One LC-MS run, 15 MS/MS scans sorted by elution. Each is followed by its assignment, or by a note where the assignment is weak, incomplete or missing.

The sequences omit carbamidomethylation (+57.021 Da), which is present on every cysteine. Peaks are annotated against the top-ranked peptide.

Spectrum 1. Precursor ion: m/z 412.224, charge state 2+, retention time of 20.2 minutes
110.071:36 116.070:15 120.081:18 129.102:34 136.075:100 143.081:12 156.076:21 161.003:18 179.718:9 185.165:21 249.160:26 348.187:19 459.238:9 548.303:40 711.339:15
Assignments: imm. H at 110.07, y1 at 156.08
Sequences that fit:
  KKQDAPH (confidence 0.35)
  none of these (confidence 0.65)

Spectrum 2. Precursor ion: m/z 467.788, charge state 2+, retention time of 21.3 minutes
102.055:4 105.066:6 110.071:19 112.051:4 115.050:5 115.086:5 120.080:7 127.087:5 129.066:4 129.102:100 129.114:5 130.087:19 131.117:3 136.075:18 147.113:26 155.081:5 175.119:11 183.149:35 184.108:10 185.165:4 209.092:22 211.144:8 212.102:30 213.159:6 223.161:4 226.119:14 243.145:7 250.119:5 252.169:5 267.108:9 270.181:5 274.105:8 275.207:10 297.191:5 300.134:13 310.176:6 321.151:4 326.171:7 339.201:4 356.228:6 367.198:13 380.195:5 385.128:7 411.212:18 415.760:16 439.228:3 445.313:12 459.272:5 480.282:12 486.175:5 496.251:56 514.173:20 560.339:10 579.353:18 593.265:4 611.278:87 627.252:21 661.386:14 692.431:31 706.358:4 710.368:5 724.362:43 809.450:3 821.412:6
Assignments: y1-18 at 129.10, y6 at 692.43, y1 at 147.11, y1-17 at 130.09, imm. Y at 136.08, y5 at 579.35, b2-17 at 226.12, y3 at 367.20, y4 at 480.28, b2 at 243.15, b3 at 356.23, y2 at 310.18, prec-17^2+ at 459.27, internal VLG at 270.18, b3-17 at 339.20
Sequences that fit:
  NKIVLGYK (confidence 0.95)
Formula: C44H75N11O11
Calculated mass: 933.5648 Da
Residues the ladder does not order: N1-K2
Likely also present: GGPLDGTYR (2+), giving b2 at 115.05, y1 at 175.12, b3 at 212.10, y3 at 439.23, y4 at 496.25, y5 at 611.28, y6 at 724.36, y7 at 821.41

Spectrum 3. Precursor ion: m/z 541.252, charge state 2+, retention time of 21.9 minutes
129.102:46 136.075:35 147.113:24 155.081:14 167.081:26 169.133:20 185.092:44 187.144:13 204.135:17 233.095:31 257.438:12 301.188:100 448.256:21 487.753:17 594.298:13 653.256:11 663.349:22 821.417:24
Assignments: y3 at 301.19, y1-18 at 129.10, a2 at 233.10, y1 at 147.11, y8 at 821.42, y6 at 663.35, y4 at 448.26, y2 at 204.14, internal PG at 155.08
Sequences that fit:
  EMSATNFPGK (confidence 0.99)
Formula: C46H72N12O16S
Calculated mass: 1080.4910 Da
Residues the ladder does not order: E1-M2, S3-A4, T5-N6

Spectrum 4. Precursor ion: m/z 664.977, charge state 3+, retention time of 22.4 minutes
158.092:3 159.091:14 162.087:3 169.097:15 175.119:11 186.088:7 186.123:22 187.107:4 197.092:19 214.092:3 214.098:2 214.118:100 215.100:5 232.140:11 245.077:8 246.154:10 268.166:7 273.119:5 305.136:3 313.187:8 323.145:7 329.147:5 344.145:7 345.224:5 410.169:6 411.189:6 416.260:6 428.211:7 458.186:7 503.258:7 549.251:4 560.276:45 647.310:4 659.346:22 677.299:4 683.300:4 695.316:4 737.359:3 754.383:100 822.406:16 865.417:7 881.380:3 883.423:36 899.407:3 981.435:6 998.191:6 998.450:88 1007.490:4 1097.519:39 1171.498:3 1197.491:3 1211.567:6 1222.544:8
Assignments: -
Sequences that fit: unassigned

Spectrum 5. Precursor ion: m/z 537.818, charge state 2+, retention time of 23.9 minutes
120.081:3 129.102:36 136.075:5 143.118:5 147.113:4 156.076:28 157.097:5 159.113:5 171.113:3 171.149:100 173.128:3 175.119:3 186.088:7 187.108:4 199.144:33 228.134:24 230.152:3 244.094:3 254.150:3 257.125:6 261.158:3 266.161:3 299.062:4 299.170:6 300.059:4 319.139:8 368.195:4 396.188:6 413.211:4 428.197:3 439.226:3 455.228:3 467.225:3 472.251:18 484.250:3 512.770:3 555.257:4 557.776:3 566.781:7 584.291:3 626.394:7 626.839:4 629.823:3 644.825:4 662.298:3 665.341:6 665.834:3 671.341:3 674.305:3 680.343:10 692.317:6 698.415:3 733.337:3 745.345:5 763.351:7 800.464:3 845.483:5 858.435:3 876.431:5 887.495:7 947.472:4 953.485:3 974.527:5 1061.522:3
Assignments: y1-18 at 129.10, y4 at 472.25, y7 at 845.48, y1 at 147.11, y6 at 698.42, y2 at 261.16, imm. F at 120.08, b2 at 230.15, y4-17 at 455.23
Sequences that fit:
  TKFLLPNNK (confidence 0.60)
  none of these (confidence 0.40)

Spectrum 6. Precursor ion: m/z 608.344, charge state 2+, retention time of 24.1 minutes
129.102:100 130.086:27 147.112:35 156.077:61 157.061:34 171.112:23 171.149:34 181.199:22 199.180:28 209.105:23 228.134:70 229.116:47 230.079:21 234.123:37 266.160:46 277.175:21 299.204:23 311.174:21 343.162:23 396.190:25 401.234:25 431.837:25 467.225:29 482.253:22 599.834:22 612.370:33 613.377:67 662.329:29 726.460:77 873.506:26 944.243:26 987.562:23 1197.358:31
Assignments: y1-18 at 129.10, y6 at 726.46, y5 at 613.38, b2 at 229.12, y1 at 147.11, y1-17 at 130.09, b3 at 343.16, y8 at 987.56, prec-17^2+ at 599.83
Sequences that fit:
  LDNFINRPVK (confidence 0.90)
Formula: C55H90N16O15
Calculated mass: 1214.6772 Da
Residues the ladder does not order: L1-D2, N6-V9

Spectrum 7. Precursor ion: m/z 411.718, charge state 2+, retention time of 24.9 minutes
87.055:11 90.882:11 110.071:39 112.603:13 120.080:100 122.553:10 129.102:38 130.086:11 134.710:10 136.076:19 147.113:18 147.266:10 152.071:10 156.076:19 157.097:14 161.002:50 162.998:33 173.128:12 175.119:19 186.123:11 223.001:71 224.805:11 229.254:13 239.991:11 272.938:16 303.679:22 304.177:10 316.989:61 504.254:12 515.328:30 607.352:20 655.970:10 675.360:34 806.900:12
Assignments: -
Sequences that fit: none found

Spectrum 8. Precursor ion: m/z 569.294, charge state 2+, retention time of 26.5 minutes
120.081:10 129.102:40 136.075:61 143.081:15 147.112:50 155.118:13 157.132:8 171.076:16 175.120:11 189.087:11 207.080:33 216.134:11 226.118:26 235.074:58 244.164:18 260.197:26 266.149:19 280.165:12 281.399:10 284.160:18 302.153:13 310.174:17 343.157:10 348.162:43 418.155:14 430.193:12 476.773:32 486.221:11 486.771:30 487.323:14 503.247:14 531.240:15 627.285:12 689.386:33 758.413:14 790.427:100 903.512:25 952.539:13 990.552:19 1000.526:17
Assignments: y7 at 790.43, b2 at 235.07, y1 at 147.11, b3 at 348.16, y1-18 at 129.10, y6 at 689.39, a2 at 207.08, y9-18^2+ at 486.77, y2 at 260.20, y8 at 903.51, y9 at 990.55, b3-64 at 284.16, b2-64 at 171.08, internal TSDN at 418.16, y4 at 487.32, internal SDNI at 430.19, internal TS at 189.09
Sequences that fit:
  M(ox)SITSDNILK (confidence 0.99)
Formula: C47H84N12O18S
Calculated mass: 1136.5747 Da
Residues the ladder does not order: S5-D6, N7-I8

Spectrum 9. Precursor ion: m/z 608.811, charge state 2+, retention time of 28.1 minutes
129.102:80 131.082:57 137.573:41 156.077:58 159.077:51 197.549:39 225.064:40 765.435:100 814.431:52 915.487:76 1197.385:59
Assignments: -
Sequences that fit: not identified

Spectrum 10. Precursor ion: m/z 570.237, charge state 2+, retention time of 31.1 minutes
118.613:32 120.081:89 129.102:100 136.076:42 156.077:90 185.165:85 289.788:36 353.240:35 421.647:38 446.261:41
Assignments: y1-18 at 129.10
Sequences that fit:
  KDDDMDICK (confidence 0.50)
  none of these (confidence 0.50)

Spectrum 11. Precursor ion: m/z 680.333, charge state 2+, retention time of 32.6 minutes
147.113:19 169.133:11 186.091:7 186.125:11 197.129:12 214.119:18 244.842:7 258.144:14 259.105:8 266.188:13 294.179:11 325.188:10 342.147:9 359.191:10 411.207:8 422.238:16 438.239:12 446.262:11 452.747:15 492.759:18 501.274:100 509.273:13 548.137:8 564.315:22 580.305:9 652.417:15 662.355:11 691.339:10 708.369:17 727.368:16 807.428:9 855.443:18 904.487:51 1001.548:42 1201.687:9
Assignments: -
Sequences that fit: no peptide assigned

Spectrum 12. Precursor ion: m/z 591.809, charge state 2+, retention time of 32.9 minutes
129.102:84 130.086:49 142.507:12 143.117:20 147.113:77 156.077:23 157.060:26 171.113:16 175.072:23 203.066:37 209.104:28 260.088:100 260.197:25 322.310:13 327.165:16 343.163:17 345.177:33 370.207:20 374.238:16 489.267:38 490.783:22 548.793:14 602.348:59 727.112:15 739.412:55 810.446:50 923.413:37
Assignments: y1-18 at 129.10, y1 at 147.11, y5 at 602.35, y6 at 739.41, y1-17 at 130.09, y4 at 489.27, b8 at 923.41, y2 at 260.20, y6^2+ at 370.21, internal IDN at 343.16, y3 at 374.24
Sequences that fit:
  (ac)-SGKEHIDNIK (confidence 0.80)
  SGK(ac)EHIDNIK (confidence 0.20)
These differ only in where the modification sits.

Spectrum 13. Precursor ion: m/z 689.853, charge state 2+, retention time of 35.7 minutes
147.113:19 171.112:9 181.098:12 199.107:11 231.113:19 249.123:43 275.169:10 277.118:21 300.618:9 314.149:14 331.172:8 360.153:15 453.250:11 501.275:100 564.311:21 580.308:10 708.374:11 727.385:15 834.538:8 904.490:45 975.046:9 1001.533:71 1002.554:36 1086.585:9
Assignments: y9^2+ at 501.28, y9 at 1001.53, y8 at 904.49, a2 at 249.12, b2 at 277.12, internal PPVQAA at 564.31, y1 at 147.11, b3-18 at 360.15, internal TP-18 at 181.10, internal TP at 199.11, y6 at 708.37, y2 at 275.17, y5 at 580.31, internal TP-28 at 171.11
Sequences that fit:
  EFTPPVQAAYQK (confidence 0.99)
Formula: C64H95N15O19
Calculated mass: 1377.6929 Da
Residues the ladder does not order: E1-F2, P5-V6, A8-Y10

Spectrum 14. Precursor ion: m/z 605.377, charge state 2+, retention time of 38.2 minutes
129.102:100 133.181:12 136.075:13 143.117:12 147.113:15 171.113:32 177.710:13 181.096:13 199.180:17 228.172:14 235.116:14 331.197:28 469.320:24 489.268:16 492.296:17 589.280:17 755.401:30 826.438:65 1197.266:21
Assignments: -
Sequences that fit: no peptide assigned

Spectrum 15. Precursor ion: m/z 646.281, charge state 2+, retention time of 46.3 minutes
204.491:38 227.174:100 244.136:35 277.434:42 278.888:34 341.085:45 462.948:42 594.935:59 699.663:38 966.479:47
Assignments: -
Sequences that fit: no peptide assigned

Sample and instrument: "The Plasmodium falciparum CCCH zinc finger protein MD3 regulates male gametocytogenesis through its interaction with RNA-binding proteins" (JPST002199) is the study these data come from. Conditions of this sample: organism: Plasmodium falciparum. Digested with trypsin. Note that fragmentation was by HCD.